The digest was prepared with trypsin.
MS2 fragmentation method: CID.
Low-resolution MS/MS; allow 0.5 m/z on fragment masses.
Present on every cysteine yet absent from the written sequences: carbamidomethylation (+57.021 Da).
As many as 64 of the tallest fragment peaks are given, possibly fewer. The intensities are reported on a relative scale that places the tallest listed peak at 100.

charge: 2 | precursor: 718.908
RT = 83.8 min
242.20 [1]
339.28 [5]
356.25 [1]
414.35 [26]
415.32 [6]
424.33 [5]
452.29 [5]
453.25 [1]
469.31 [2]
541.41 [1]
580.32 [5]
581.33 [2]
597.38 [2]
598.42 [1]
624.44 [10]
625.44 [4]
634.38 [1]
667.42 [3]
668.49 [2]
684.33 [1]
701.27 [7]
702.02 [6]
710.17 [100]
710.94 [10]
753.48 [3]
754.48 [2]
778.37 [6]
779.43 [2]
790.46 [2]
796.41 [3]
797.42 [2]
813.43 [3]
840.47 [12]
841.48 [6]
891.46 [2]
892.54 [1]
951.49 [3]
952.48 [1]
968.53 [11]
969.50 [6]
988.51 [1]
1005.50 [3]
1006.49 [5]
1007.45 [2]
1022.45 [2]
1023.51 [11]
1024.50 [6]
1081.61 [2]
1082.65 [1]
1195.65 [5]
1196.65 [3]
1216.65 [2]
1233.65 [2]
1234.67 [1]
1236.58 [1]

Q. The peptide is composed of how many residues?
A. 13 residues.

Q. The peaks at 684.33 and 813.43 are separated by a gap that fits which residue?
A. Subtraction gives 129.10, which matches the residue mass of glutamate (E) (129.04).

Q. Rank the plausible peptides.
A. QLNIQSEPIPLGK - near certain, 99%

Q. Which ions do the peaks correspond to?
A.
m/z 339.28: b3-NH3
m/z 414.35: y4
m/z 415.32: y4 iso1
m/z 452.29: b4-NH3
m/z 453.25: b4-NH3 iso1
m/z 469.31: b4
m/z 580.32: b5-NH3
m/z 581.33: b5-NH3 iso1
m/z 624.44: y6
m/z 625.44: y6 iso1
m/z 667.42: b6-NH3
m/z 668.49: b6-NH3 iso1
m/z 684.33: b6
m/z 710.17: parent-H2O 2+
m/z 753.48: y7
m/z 754.48: y7 iso1
m/z 796.41: b7-NH3
m/z 797.42: b7-NH3 iso1
m/z 813.43: b7
m/z 840.47: y8
m/z 841.48: y8 iso1
m/z 951.49: y9-NH3
m/z 952.48: y9-NH3 iso1
m/z 968.53: y9
m/z 969.50: y9 iso1
m/z 1005.50: b9-H2O
m/z 1006.49: b9-NH3
m/z 1007.45: b9-NH3 iso1
m/z 1023.51: b9
m/z 1024.50: b9 iso1
m/z 1195.65: y11
m/z 1196.65: y11 iso1
m/z 1233.65: b11
m/z 1234.67: b11 iso1

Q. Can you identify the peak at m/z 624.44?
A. m/z 624.44 represents y6, namely the last 6 residues (PIPLGK), charge 1+.

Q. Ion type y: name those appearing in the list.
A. y4, y6, y7, y8, y9 and y11.

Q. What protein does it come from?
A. Protein disulfide-isomerase (CGI_10019057, K1QCC9), residues 201 to 213 (other genes whose proteins hold it: 4).

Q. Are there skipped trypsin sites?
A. There are none.